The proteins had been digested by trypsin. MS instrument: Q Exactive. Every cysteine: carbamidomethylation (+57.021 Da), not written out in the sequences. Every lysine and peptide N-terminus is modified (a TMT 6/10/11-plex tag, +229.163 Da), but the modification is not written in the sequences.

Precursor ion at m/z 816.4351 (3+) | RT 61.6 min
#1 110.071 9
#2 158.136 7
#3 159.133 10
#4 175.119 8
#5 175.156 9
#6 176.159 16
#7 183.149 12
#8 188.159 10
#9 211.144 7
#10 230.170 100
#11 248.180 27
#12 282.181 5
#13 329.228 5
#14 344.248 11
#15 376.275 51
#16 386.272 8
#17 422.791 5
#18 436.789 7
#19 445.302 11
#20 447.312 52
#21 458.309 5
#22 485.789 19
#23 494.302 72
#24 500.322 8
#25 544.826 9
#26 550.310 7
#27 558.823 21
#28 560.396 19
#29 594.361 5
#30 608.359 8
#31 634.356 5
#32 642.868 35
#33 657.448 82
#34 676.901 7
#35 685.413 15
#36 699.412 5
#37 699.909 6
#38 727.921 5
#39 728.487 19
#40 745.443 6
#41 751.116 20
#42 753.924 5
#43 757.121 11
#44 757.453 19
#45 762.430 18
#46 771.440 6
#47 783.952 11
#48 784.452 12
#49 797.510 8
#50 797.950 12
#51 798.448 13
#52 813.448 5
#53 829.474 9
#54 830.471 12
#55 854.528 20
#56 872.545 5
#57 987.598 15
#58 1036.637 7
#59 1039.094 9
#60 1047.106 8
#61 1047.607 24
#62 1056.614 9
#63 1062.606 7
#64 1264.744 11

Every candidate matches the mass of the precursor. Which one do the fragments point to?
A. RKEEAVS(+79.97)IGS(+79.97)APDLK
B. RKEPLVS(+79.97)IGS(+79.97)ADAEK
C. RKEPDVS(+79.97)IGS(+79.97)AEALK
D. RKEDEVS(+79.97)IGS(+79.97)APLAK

Option D.

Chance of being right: 0.99
Marked peaks: 376.275 is y1; 447.312 is y2; 560.396 is y3; 657.448 is y4; 329.228 is y4^2; 728.487 is y5; 386.272 is b1; 436.789 is b3^2; 987.598 is b4; 494.302 is b4^2; 558.823 is b5^2; 608.359 is b6^2; 797.510 is y6-H3PO4; 854.528 is y7-H3PO4; 485.789 is b4-NH3^2; 550.310 is b5-NH3^2; 642.868 is b7-H3PO4^2; 699.412 is b8-H3PO4^2; 727.921 is b9-H3PO4^2; 183.149 is internal PL-CO; 211.144 is internal PL; 282.181 is internal APL; 230.170 is intact tag; 699.909 is b8-H3PO4^2+i